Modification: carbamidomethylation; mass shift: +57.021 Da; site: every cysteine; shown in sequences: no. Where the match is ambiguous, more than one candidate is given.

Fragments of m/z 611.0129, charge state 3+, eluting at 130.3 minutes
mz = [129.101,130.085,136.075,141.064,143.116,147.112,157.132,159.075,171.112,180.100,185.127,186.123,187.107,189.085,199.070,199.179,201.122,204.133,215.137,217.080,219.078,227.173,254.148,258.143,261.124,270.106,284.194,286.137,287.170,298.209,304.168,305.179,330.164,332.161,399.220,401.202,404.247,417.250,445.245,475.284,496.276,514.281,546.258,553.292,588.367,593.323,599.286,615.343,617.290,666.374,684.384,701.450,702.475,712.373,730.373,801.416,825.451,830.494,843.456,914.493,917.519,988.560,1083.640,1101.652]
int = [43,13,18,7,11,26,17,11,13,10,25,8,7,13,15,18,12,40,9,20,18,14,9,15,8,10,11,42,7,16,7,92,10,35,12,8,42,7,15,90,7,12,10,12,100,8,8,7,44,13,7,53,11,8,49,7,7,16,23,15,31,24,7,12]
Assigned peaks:
- 129.10: y1-H2O
- 130.09: y1-NH3
- 141.06: int(AS-H2O)
- 143.12: int(GI-CO)
- 147.11: y1
- 157.13: int(AL-CO)
- 159.08: int(AS)
- 171.11: int(GI)
- 185.13: int(AL)
- 186.12: y2-H2O
- 187.11: y2-NH3
- 189.09: int(SE-CO)
- 199.07: int(SE-H2O)
- 199.18: int(II-CO)
- 201.12: int(VT)
- 204.13: y2
- 217.08: int(SE)
- 219.08: int(M[Oxidation]A)
- 227.17: int(II)
- 258.14: a3
- 261.12: int(IM[Oxidation])
- 284.19: int(GII)
- 286.14: b3
- 287.17: y3-H2O
- 298.21: int(ALL)
- 305.18: y3
- 330.16: int(SEI)
- 332.16: int(IM[Oxidation]A)
- 399.22: b4
- 401.20: int(LASE)
- 404.25: y4
- 445.25: int(IIM[Oxidation]A)
- 475.28: y5
- 546.26: b5
- 553.29: b6-CH4SO
- 588.37: y6
- 599.29: b6-H2O
- 617.29: b6
- 666.37: b7-CH4SO
- 701.45: y7
- 730.37: b7
- 825.45: b8-H2O
- 830.49: y8
- 843.46: b8
- 914.49: b9
- 917.52: y9
- 988.56: y10
- 1083.64: y11-H2O
- 1101.65: y11
Candidate: DGIIM[Oxidation]ALLASEIIAVTGK
Match probability: 99%
Mods: oxidation on M5
Formula: C81H143N19O26S
Error: -0.2 ppm
Intensity explained: 89%
Cleavages seen: 15 of 17
Neutral mass: 1830.017 Da
Order not shown by the fragments: D1-I3

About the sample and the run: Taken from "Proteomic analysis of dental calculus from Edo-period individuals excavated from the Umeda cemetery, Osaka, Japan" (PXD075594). The sample: organism: Homo sapiens; material: dental calculus (archaeological). The proteins had been digested by trypsin. Instrument and fragmentation method: Q Exactive Plus, HCD.